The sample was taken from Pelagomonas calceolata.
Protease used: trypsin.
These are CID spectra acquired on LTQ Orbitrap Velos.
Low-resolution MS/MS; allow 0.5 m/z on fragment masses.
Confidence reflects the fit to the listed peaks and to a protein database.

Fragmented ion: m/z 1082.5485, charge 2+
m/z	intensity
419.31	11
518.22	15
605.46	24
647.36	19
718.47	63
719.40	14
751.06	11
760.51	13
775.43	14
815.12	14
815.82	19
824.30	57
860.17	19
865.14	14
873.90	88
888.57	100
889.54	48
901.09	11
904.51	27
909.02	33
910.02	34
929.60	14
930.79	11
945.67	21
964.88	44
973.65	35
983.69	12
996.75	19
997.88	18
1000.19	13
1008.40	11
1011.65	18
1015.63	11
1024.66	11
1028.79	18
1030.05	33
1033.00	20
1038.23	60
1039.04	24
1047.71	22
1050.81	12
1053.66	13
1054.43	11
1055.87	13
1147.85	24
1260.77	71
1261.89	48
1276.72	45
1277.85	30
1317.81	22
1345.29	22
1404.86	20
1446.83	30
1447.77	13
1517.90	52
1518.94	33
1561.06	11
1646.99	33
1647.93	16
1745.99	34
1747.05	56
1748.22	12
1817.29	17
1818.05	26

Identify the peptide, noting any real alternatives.
1. [+229.1629]-EM[+15.9949]VLGLGDSLGSLEVAEEA: 0.99

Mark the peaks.
y4 at 419.31 | y5 at 518.22 | b3 at 605.46 | y6 at 647.36 | b4 at 718.47 | b4 M+1 at 719.40 | y7 at 760.51 | b5 at 775.43 | b6 at 888.57 | b6 M+1 at 889.54 | y9 at 904.51 | b7 at 945.67 | b10 at 1260.77 | b10 M+1 at 1261.89 | y13 at 1276.72 | y13 M+1 at 1277.85 | b11 at 1317.81 | b12 at 1404.86 | y15 at 1446.83 | y15 M+1 at 1447.77 | b13 at 1517.90 | b13 M+1 at 1518.94 | b14 at 1646.99 | b14 M+1 at 1647.93 | b15 at 1745.99

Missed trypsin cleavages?
None.

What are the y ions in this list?
y4, y5, y6, y7, y9, y13 and y15.

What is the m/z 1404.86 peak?
m/z 1404.86 is identified as b12, representing the first 12 residues (EMVLGLGDSLGS), charge 1+.

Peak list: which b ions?
b3, b4, b5, b6, b7, b10, b11, b12, b13, b14 and b15.